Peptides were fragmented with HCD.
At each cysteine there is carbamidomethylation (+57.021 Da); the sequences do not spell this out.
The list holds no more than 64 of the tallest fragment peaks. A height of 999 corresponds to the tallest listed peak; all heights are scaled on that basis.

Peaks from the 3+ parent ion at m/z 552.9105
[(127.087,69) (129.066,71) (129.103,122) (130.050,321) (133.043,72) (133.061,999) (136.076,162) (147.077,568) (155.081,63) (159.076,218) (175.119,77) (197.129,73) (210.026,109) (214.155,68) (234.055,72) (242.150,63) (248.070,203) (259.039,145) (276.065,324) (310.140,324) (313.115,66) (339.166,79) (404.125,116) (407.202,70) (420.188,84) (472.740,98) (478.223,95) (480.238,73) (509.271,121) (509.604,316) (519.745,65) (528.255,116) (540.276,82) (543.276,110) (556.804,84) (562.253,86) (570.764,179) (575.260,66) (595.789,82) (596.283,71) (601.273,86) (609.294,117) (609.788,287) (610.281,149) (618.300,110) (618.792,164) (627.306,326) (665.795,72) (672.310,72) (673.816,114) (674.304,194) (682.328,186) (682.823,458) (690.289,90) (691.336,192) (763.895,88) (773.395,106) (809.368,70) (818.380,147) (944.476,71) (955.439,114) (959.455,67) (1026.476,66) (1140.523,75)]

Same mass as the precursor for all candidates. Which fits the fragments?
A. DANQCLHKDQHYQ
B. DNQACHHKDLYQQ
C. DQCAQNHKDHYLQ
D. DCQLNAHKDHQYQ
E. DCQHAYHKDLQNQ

D

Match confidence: 99%
Assigned peaks:
129.066	y1-H2O
130.050	y1-NH3
133.043	imm(C(cam))
136.076	imm(Y)
147.077	y1
214.155	int. QL-CO
242.150	int. QL
248.070	a2
276.065	b2
310.140	y2
404.125	b3
420.188	y3-H2O
478.223	y7²⁺
562.253	y9-NH3²⁺
570.764	y9²⁺
575.260	y4
618.300	y10-H2O²⁺
618.792	y10-NH3²⁺
627.306	y10²⁺
674.304	b11²⁺
682.328	y11-H2O²⁺
682.823	y11-NH3²⁺
690.289	y5
691.336	y11²⁺
818.380	y6
955.439	y7
1026.476	y8
1140.523	y9